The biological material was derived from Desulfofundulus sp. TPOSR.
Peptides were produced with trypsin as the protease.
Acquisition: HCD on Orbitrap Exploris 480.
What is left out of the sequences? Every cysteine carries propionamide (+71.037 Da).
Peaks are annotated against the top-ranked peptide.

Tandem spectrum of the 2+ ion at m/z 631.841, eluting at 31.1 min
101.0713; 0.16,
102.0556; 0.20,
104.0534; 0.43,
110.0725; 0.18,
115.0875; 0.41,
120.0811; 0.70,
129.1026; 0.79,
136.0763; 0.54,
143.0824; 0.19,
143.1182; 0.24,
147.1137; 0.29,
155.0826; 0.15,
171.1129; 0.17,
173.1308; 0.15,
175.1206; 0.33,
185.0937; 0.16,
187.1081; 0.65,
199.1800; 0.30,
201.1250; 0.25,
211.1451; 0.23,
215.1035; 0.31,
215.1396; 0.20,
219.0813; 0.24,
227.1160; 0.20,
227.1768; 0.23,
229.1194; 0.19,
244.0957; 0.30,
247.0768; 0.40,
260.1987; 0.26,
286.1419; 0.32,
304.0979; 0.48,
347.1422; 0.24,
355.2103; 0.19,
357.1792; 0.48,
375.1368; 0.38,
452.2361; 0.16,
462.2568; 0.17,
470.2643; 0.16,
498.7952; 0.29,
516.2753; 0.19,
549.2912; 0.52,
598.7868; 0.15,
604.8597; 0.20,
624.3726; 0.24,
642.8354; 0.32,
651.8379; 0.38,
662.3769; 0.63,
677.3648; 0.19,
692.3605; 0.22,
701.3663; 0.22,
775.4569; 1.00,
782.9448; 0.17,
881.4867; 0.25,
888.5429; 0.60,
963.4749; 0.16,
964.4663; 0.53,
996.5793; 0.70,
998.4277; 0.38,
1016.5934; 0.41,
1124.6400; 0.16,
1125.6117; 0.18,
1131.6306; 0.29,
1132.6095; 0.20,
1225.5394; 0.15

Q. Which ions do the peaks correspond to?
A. 147.1137 is y_1, 260.1987 is y_2, 462.2568 is y_4, 549.2912 is y_5, 662.3769 is y_6, 775.4569 is y_7, 888.5429 is y_8, 1016.5934 is y_10, 1131.6306 is y_11, 247.0768 is b_2, 304.0979 is b_3, 375.1368 is b_4, 129.1026 is y_1-H2O, 219.0813 is a_2, 347.1422 is a_4, 244.0957 is int(DGA), 357.1792 is int(DGAI), 104.0534 is immonium M

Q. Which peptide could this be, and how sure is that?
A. MDGAIILSSDLK
Confidence: firm, 99%

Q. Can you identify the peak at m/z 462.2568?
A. The annotation at m/z 462.2568 is y_4, which stands for the last 4 residues (SDLK), charge 1+.